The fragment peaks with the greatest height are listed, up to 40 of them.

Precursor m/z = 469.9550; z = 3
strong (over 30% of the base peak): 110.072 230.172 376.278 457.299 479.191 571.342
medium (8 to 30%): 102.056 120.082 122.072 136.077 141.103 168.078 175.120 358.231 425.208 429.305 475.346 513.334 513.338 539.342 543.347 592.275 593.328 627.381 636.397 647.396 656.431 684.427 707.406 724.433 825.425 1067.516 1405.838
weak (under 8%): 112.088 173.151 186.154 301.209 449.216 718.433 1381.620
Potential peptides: {"(+229.16)-AGVNIPNHK(+229.16)": "99%"}
PTMs: a TMT 6/10/11-plex tag on the N-terminus and a TMT 6/10/11-plex tag on K9
Precursor error: +2.3 ppm
Bonds covered: 8 of 8
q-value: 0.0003
Organism: Cupriavidus necator
Observed mass: 1406.843 Da
Interpreted peaks:
110.072 imm H
230.172 intact tag
301.209 b1
358.231 b2
376.278 y1
429.305 a3
457.299 b3
513.334 y2
543.347 a4
571.342 b4
627.381 y3
656.431 a5
684.427 b5
707.406 y4-NH3
724.433 y4

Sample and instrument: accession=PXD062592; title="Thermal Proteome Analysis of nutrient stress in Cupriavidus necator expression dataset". The material is from Cupriavidus necator H16. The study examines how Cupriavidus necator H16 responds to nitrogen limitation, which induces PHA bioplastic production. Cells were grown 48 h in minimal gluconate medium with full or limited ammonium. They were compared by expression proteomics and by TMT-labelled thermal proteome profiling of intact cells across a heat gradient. Enzymatic digestion was performed using trypsin. The mass spectrometer was Q Exactive. Where isotope peaks gave a fragment's charge, it was converted to its singly charged m/z.